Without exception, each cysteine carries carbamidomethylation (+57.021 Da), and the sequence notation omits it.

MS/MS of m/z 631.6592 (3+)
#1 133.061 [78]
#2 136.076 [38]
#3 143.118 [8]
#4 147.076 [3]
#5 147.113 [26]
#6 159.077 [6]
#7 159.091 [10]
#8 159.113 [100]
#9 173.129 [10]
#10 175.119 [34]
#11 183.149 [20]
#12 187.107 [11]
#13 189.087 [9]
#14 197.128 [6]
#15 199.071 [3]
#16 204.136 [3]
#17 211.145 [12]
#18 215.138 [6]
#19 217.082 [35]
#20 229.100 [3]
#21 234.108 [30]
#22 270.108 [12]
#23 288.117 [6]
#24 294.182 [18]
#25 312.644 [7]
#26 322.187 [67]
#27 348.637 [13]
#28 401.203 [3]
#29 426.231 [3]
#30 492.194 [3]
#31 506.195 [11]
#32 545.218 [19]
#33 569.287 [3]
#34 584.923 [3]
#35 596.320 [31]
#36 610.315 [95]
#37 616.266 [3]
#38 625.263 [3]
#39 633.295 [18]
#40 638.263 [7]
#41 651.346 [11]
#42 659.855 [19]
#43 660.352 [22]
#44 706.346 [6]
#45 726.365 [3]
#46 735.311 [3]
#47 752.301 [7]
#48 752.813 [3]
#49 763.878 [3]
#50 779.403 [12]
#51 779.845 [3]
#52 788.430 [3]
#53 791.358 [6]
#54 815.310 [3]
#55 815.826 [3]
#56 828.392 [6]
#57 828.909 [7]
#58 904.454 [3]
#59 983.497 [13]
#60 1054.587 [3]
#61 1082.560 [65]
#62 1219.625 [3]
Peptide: ASELLHQFGVHVMPLTN - 0.99
Precursor error: -3.0 ppm | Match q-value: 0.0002 | Protein: Jacalin-related lectin 33 (JAL33, O04311) | Position in protein: 284-300 | Protein's organism: Arabidopsis thaliana | Order not shown by the fragments: A1-S2, L5-H6, F8-G9, M13-L15
Peak identities:
y1 133.061
b2 159.077
y2-NH3 217.082
y2 234.108
b3-H2O 270.108
b3 288.117
b4 401.203
y4-H2O 426.231
b11++ 610.315
b6 651.346
b12++ 659.855
b12++ isotope 660.352
b7 779.403
b9 983.497
b10 1082.560
b11 1219.625

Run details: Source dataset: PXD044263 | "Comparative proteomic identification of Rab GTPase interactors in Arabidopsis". Sampled organism(s): Arabidopsis thaliana. Recorded for this sample: strain: Col-0; material: roots; treatment: naphthyl acetic acid; dose: 5 µM; time: 3 days after treatment (17 days growth); medium: 0.3x Murashige and Skoog, 1% sucrose, liquid; extract: anti-GFP co-immunoprecipitation of crosslinked microsomes. The proteins had been digested by trypsin. The mass spectrometer used for acquisition was Q Exactive.